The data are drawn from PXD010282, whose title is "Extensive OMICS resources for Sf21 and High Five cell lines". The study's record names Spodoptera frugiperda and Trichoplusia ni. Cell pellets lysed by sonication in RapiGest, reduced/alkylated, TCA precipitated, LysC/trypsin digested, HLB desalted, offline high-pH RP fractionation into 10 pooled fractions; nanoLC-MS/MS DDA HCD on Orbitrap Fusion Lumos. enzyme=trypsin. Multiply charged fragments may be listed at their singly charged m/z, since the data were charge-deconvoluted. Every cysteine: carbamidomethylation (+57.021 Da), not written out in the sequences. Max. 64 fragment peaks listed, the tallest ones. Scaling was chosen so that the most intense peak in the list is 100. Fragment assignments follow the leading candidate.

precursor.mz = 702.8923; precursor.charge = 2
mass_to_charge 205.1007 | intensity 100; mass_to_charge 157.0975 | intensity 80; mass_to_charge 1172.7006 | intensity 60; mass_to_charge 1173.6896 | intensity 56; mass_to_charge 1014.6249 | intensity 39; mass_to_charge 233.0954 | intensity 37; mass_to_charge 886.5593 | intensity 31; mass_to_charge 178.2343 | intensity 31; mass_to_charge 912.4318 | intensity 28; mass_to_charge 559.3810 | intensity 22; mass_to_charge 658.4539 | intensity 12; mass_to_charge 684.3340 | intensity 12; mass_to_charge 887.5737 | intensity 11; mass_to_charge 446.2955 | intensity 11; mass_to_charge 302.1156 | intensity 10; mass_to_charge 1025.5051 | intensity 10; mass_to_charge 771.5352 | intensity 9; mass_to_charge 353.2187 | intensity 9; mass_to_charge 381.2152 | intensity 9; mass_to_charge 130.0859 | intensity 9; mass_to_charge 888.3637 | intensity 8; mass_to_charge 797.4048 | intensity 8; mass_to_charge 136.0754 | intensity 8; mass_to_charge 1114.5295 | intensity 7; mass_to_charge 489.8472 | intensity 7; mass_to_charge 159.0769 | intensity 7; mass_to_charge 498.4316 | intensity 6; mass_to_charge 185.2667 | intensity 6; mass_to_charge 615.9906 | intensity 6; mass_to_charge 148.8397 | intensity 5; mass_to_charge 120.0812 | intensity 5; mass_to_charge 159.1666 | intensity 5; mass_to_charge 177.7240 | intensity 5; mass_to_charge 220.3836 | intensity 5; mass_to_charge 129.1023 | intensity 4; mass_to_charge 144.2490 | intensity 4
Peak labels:
y4 446.2955
y5 559.3810
y6 658.4539
y7 771.5352
y8 886.5593
y9 1014.6249
y11 1172.7006
b2 233.0954
y1-H2O 129.1023
y1-NH3 130.0859
b3-H2O 302.1156
a2 205.1007
SA internal 159.0769
Rank 1: TMSAQDLVLLSVK
Confidence: 99%
Mods: none
Chemical formula: C61H109N15O20S
Calculated monoisotopic mass: 1403.7694 Da
Error: +0.5 ppm
Bond coverage: 7 of 12
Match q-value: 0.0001
Organism: Trichoplusia ni